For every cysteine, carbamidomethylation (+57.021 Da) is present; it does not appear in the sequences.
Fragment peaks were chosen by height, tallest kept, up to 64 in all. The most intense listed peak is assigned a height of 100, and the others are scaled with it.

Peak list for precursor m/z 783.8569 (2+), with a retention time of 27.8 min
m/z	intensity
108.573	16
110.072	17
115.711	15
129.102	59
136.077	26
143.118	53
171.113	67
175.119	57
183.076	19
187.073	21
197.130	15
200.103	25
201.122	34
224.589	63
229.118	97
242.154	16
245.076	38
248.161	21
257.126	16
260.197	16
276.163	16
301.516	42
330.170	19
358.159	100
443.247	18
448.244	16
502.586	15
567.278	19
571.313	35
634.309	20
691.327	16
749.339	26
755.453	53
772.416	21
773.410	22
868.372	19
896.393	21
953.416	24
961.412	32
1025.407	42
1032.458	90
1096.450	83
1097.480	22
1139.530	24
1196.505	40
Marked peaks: 175.119: y1; 276.163: y2; 634.309: y6; 749.339: y7; 896.393: y8; 1025.407: y9; 1096.450: y10; 229.118: b2; 358.159: b3; 961.412: y9-CH4SO; 1032.458: y10-CH4SO; 201.122: a2; 330.170: a3
Possible peptides:
1. LDEIAEM(+15.99)DEASATR (prob. 0.99)
Chemical formula: C62H103N17O28S | Precursor error: +7.2 ppm | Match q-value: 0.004 | Specificity: one end was not made by the enzyme | Order taken from the database: L1-D2, E9-A12

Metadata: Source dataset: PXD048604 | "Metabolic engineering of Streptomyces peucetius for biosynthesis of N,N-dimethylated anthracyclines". Sampled organism(s): Streptomyces peucetius subsp. caesius. The protein sample was treated with trypsin for digestion. Recorded with HCD fragmentation (instrument: Q Exactive HF).